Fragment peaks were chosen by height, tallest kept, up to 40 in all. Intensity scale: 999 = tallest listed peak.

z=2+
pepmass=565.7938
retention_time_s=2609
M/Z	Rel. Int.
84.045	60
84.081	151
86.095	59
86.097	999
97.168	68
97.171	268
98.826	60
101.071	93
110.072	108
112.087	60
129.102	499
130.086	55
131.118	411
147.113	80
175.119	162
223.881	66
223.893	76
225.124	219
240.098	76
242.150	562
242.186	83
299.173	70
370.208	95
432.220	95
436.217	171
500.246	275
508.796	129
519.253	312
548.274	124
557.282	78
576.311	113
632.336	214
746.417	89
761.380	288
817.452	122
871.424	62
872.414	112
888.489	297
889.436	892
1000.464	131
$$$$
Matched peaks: 175.119: y1+ +R, 432.220: y3+ +QE, 519.253: y4+ +S, 632.336: y5+ +L, 761.380: y6+ +E, 889.436: y7+ +Q, 242.150: b2+ +LQ, 370.208: b3+ +Q, 871.424: y7-H2O+, 872.414: y7-NH3+, 436.217: y7-H2O++, 1000.464: y8-NH3+, 500.246: y8-H2O++, 225.124: b2-NH3+, 557.282: precursor-NH3++, 84.045: immonium E-H2O, 86.097: immonium L/I, 101.071: immonium Q, 112.087: immonium R-NH3
Peptide matches:
  LQQELSQER - 0.99
Elemental formula: C46H79N15O18; Theoretical neutral mass: 1129.5728 Da; Precursor error: +0.3 ppm; Matched intensity: 62%; Cleavages seen: 6 of 8; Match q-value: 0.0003; Protein: Rho-associated protein kinase (Rok, Q9U779); Species: Drosophila melanogaster; Precursor neutral mass: 1129.573 Da; Order not shown by the fragments: L1-Q2, Q7-E8

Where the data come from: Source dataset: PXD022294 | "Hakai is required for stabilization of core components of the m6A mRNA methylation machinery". The analysed material came from Drosophila melanogaster. Recorded for this sample: strain: S2R+; material: cells; genotype: control knockdown (lacZ dsRNA). Digested with trypsin. The instrument was Q Exactive Plus, and the fragmentation method was HCD.